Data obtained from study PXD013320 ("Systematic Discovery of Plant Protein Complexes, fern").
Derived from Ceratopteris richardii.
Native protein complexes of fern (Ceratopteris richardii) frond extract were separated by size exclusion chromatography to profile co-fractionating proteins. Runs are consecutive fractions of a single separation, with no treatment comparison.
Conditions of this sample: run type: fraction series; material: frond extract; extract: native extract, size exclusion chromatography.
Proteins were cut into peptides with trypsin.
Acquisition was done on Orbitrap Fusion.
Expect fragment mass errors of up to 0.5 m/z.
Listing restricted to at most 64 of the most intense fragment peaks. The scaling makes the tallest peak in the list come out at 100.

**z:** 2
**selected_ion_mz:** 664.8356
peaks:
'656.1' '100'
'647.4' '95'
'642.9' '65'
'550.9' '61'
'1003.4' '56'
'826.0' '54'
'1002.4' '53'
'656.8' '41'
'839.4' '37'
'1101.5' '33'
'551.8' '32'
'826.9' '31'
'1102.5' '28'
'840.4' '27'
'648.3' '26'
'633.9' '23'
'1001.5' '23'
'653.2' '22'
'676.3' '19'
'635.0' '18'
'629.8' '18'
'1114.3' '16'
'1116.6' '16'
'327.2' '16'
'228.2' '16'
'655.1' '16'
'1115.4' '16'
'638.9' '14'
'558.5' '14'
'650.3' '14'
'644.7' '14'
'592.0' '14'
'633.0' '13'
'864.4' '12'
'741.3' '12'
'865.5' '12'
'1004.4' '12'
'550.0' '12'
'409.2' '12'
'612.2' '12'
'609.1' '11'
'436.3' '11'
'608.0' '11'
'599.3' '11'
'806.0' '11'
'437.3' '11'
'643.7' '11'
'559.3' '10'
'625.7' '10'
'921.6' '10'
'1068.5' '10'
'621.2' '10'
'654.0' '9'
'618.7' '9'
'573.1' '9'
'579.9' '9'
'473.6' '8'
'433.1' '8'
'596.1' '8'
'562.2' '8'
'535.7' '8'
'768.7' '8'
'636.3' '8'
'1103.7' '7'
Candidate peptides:
  NNVHDGGILFDK	98%
Formula: C58H89N17O19
Intensity explained: 21%
Bond coverage: 5 of 11
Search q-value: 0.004
Taxon: Ceratopteris richardii
Order not fixed by the main ion series: D5-L9, F10-K12
Peak assignments:
| m/z | ion |
|---|---|
| 409.2 | y3 +FDK |
| 864.4 | y8 |
| 1001.5 | y9 +H |
| 550.9 | y10++ +V |
| 608.0 | y11++ +N |
| 562.2 | b5-H2O |
| 676.3 | b7-H2O |
| 656.1 | prec-H2O++ |
| 656.8 | prec-NH3++ |